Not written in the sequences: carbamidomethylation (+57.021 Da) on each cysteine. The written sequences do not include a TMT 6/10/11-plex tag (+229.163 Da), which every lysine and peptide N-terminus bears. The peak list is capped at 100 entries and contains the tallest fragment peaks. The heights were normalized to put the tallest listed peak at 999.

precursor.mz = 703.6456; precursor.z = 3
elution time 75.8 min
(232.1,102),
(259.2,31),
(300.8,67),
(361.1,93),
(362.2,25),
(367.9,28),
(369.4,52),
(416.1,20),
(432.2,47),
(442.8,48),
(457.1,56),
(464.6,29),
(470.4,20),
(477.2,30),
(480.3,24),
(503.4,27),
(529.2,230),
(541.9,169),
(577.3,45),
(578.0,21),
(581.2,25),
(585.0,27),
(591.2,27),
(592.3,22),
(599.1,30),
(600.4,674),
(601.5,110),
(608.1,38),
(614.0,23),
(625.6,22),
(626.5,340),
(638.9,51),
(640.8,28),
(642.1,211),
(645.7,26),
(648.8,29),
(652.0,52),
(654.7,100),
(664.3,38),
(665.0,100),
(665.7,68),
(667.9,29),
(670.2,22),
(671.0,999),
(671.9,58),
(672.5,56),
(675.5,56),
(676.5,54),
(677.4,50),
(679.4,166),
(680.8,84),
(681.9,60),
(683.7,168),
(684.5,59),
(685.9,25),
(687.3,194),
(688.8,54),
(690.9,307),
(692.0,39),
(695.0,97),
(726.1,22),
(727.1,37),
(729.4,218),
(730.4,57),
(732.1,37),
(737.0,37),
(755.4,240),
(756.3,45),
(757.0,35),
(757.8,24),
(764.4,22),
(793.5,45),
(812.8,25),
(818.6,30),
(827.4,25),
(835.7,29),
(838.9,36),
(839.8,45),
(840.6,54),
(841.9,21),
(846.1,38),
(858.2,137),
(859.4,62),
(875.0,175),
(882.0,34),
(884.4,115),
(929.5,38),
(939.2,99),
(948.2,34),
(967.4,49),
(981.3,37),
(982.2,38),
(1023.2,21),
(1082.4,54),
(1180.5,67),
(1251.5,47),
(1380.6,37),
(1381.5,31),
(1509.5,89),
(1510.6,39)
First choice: VAEPEES[Phospho]EAEEPAAEGR
P(correct): 0.99
Other candidates: -
Mods: phosphorylation on S7; Elemental formula: C81[13C]4H135N21[15N]O38P; Mass error: -0.0 ppm; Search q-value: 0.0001; From protein: Matrix-remodeling-associated protein 7 (Mxra7, Q9CZH7); Position in protein: 73-89; Species: Mus musculus
Ion assignments: 232.1 = y2; 361.1 = y3; 432.2 = y4; 600.4 = y6; 729.4 = y7; 858.2 = y8; 529.2 = b3; 884.4 = b6; 1180.5 = b8; 1251.5 = b9; 626.5 = b9 2+; 1380.6 = b10; 690.9 = b10 2+; 1509.5 = b11; 875.0 = b14 2+; 939.2 = b15 2+; 1082.4 = b8-H3PO4; 541.9 = b8-H3PO4 2+; 577.3 = b9-H3PO4 2+; 642.1 = b10-H3PO4 2+; 755.4 = b5 or b11 2+; 671.0 = prec-H3PO4 3+; 362.2 = y3 iso1; 601.5 = y6 iso1; 730.4 = y7 iso1; 859.4 = y8 iso1; 1381.5 = b10 iso1; 1510.6 = b11 iso1

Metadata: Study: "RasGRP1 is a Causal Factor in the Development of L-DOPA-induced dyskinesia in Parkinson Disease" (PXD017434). Species sampled: Mus musculus. Conditions of this sample: material: striatum; treatment: L-DOPA; extract: phosphopeptide enrichment (Fe-NTA). Protease used: trypsin. Note that the data were acquired on Orbitrap Fusion with CID fragmentation. Fragment masses are of low resolution, good to about 0.5 m/z.